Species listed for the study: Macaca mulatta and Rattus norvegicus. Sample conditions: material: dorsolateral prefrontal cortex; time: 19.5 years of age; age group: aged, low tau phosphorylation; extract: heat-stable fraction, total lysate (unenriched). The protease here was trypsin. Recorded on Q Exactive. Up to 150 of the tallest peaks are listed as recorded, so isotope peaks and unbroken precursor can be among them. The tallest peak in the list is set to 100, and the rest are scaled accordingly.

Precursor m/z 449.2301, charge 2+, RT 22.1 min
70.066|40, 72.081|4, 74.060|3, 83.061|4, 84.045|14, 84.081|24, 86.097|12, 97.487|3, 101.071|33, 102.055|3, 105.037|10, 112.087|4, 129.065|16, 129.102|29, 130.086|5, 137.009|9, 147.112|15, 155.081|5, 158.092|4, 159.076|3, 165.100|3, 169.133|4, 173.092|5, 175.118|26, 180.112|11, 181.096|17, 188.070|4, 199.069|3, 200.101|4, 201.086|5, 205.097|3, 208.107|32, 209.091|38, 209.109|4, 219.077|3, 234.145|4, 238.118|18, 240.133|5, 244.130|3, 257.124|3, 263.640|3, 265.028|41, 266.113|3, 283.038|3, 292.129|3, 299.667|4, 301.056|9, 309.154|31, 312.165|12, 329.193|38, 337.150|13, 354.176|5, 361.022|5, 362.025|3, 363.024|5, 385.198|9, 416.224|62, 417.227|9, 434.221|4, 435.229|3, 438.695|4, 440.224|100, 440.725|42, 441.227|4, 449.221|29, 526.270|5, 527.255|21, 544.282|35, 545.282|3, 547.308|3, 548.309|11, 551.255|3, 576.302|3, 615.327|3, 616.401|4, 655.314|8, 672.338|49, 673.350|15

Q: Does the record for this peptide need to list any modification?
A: The answer is no.

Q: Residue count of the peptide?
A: Residues: 9.

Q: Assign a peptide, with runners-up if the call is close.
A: QPGAQSPGR
Assignment confidence: 99%
Other candidates: nothing close

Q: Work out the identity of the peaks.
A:
440.224 prec-H2O^2
416.224 y4
672.338 y7
440.725 prec-H2O^2 M+1
70.066 imm(P)
329.193 y3
209.091 b2-NH3
544.282 y5
101.071 a1
208.107 b2-H2O
175.118 y1
527.255 y5-NH3
129.065 internal GA
84.045 imm(Q-NH3)
337.150 b4-NH3
312.165 y3-NH3
385.198 y8^2
417.227 y4 M+1
655.314 y7-NH3
354.176 b4
155.081 internal PG
526.270 y5-H2O
441.227 prec-H2O^2 M+2
112.087 imm(R-NH3)
209.109 b2-H2O M+1
200.101 y4-NH3^2
158.092 y1-NH3
551.255 b6-H2O
545.282 y5 M+1
257.124 internal GAQ
266.113 b3-NH3
263.640 y5-H2O^2

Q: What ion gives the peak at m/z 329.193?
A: Peak at m/z 329.193, assigned y3: the last 3 residues (PGR), charge 1+.